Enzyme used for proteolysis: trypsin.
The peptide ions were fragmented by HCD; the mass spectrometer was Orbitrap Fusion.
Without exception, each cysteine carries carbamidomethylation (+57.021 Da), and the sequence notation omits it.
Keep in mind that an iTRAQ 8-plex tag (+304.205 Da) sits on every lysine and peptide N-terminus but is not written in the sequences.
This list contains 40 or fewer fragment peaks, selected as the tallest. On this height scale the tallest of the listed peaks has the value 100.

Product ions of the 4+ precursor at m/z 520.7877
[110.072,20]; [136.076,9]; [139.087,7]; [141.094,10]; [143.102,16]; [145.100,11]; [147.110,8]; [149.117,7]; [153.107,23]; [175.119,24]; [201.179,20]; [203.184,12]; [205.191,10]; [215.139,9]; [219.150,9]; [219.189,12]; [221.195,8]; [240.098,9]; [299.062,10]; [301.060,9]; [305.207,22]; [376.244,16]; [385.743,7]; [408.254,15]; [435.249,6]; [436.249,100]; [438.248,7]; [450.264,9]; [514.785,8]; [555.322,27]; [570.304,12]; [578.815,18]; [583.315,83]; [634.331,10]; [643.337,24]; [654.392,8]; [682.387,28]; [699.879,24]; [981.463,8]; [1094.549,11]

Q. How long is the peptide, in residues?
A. 11 amino acid residues.

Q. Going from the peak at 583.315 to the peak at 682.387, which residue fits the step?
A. The residue matching the gap of 99.072 is valine (V), residue mass 99.068.

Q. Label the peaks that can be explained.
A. 175.119 is y_1 +R, 385.743 is y_3²⁺ +YK, 450.264 is y_4²⁺ +E, 514.785 is y_5²⁺ +E, 578.815 is y_6²⁺ +Q, 643.337 is y_7²⁺ +E, 699.879 is y_8²⁺ +L, 436.249 is b_1 +M, 583.315 is b_2 +F, 682.387 is b_3 +V, 570.304 is y_6-NH3²⁺, 634.331 is y_7-H2O²⁺, 408.254 is a_1, 555.322 is a_2, 654.392 is a_3, 136.076 is Y immonium

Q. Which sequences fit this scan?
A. MFVLEQEEYKR
Confidence in the match: near certain
Also possible: none found

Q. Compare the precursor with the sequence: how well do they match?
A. The calculated m/z comes out at 520.7894, for an error of -3.2 ppm.

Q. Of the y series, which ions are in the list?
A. y1, y3, y4, y5, y6, y7 and y8.

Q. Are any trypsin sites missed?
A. Missed after K10; count 1.

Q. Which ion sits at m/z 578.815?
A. The peak at m/z 578.815 is assigned to y_6²⁺, which represents the last 6 residues (QEEYKR), charge 2+.